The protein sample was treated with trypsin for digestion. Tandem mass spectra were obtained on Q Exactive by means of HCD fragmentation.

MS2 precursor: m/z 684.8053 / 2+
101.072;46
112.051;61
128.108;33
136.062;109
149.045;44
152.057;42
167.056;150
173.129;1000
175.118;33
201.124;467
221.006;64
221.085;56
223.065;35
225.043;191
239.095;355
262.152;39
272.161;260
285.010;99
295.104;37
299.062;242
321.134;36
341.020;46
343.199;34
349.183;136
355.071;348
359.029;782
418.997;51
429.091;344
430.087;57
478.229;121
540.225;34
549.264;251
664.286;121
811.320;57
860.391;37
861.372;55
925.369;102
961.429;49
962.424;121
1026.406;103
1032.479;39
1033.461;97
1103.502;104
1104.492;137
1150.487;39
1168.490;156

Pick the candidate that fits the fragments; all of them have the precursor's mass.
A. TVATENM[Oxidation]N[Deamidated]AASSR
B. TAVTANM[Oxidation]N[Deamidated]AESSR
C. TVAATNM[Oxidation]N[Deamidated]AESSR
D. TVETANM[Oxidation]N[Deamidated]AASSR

Option C.

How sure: confident, 99%
Marked peaks:
173.129 → a2
175.118 → y1
201.124 → b2
262.152 → y2
272.161 → b3
343.199 → b4
349.183 → y3
478.229 → y4
540.225 → y10-H2O²⁺
549.264 → y5
664.286 → y6
811.320 → y7
861.372 → y8-CH4SO
925.369 → y8
962.424 → y9-CH4SO
1026.406 → y9
1033.461 → y10-CH4SO
1104.492 → y11-CH4SO
1150.487 → y11-H2O
1168.490 → y11